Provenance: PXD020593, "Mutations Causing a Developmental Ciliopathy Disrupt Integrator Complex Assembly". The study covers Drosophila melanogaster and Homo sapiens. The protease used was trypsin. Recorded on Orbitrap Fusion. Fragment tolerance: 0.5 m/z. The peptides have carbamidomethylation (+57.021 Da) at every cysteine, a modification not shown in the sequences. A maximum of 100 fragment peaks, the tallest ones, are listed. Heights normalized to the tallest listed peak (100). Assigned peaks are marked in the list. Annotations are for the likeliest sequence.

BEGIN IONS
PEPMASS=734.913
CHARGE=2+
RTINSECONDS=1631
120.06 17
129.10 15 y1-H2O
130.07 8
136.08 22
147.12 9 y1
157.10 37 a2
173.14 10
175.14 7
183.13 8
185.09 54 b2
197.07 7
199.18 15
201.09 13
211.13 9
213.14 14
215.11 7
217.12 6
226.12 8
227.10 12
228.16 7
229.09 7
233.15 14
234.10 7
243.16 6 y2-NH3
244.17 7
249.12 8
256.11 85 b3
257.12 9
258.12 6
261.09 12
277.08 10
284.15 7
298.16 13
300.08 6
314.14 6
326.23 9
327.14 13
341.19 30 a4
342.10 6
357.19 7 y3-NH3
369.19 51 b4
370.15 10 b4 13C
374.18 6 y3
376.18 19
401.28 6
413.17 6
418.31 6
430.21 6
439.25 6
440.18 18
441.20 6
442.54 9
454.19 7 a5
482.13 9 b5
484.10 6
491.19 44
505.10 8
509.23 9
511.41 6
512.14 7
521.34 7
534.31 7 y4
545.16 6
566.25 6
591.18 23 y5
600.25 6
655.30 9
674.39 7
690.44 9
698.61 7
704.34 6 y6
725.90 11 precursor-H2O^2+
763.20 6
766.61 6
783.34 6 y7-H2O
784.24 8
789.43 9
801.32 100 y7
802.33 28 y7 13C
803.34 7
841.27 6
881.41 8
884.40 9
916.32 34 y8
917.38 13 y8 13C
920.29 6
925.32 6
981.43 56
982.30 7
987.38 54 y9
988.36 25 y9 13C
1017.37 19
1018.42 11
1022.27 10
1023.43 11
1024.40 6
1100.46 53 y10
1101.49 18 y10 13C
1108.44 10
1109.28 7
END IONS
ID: AIAIIADPIGCNLK
Est. probability: 98%
Formula: C65H113N17O19S
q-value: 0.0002
Protein match: LD23158p (Dmel\CG2247, Q9VYW5)
Order not shown by the fragments: A1-I2, N12-L13